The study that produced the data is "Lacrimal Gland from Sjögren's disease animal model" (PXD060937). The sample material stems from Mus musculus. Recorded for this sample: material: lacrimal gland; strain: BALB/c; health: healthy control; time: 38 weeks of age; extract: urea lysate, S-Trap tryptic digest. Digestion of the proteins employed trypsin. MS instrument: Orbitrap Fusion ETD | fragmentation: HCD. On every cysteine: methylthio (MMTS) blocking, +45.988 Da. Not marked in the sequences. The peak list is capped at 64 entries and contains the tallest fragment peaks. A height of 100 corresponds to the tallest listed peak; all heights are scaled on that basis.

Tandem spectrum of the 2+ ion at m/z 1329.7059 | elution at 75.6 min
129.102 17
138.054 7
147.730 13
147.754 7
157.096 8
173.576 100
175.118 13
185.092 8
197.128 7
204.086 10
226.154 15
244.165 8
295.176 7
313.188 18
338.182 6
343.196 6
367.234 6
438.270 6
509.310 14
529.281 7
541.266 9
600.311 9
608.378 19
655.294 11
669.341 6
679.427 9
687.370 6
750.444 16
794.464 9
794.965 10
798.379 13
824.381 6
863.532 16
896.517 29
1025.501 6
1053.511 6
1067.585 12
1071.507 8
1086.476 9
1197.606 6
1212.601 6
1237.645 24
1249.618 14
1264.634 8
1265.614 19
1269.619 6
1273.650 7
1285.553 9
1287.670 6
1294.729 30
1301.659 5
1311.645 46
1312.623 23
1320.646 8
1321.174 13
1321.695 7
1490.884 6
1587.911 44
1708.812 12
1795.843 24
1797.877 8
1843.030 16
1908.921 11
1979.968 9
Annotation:
ion	m/z
y(8)	896.517
y(12)	1294.729
y(14) +PV	1490.884
y(15) +P	1587.911
y(15)^2+	794.464
y(18) +PGT	1843.030
b(3) +TQL	343.196
b(4) +W	529.281
b(5) +A	600.311
b(10)	1071.507
b(12) +PP	1265.614
y(1)-18	129.102
b(6)-18	669.341
b(7)-18	798.379
b(10)-18	1053.511
precursor-17^2+	1321.174
int(NPIL)	438.270
y(15)^2+ 13C	794.965
Call: TQLWASEPGTPPVPTSLPSQNPILK
Assignment confidence: highly likely, 90%
Close rivals: -
Chemical formula: C121H192N30O37; Bond coverage: 9 of 24; Taxon: Mus musculus; Observed mass: 2657.397 Da; Order taken from the database: T1-L3, S6-E7, P8-T10, P14-L17, P18-K25